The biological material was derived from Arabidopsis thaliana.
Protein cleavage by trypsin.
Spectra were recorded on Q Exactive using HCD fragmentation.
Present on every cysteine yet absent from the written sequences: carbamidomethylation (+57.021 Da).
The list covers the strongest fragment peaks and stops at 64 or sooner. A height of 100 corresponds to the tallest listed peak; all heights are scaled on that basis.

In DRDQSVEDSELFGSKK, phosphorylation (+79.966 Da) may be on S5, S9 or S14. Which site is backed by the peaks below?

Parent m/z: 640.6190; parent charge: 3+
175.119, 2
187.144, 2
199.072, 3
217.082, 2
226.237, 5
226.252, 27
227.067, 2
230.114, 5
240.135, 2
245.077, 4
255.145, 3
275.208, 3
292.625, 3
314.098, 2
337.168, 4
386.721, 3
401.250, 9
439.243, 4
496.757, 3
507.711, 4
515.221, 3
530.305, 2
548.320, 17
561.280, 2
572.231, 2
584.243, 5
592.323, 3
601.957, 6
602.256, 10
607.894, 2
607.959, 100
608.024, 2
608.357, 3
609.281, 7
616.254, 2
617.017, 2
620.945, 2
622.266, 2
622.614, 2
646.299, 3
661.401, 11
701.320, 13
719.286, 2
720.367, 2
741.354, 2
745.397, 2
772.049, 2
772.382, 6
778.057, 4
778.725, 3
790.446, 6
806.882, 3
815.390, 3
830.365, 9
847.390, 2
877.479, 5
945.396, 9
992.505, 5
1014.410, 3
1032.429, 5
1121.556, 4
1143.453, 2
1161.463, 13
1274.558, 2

S14 bears the modification, and the peptide is DRDQSVEDSELFGS(ph)KK. The assignment to S14 agrees with y(5) at 646.299, b(9) at 1032.429 and b(10) at 1161.463, while the assignment to S9 does not. For b(5) at 602.256, b(6) at 701.320 and b(10) at 1161.463, S14 gives a match and placement on S5 gives none.

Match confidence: 0.99
What each peak is:
607.959	parent-H3PO4 3+
548.320	y(5)-H3PO4
1161.463	b(10)
701.320	b(6)
661.401	y(6)-H3PO4
602.256	b(5)
945.396	b(8)
401.250	y(4)-H3PO4
830.365	b(7)
790.446	y(7)-H3PO4
992.505	y(9)-H3PO4
584.243	b(5)-H2O
877.479	y(8)-H3PO4
1032.429	b(9)
245.077	int. ED
1121.556	y(10)-H3PO4
439.243	y(8)-H3PO4 2+
507.711	b(9)-H2O 2+
515.221	b(4)
199.072	int. SE-H2O
646.299	y(5)
1014.410	b(9)-H2O
292.625	b(5)-H2O 2+
275.208	y(2)
496.757	y(9)-H3PO4 2+
572.231	b(10)-H2O 2+
1274.558	b(11)
561.280	y(10)-H3PO4 2+
217.082	int. SE
227.067	int. ED-H2O
1143.453	b(10)-H2O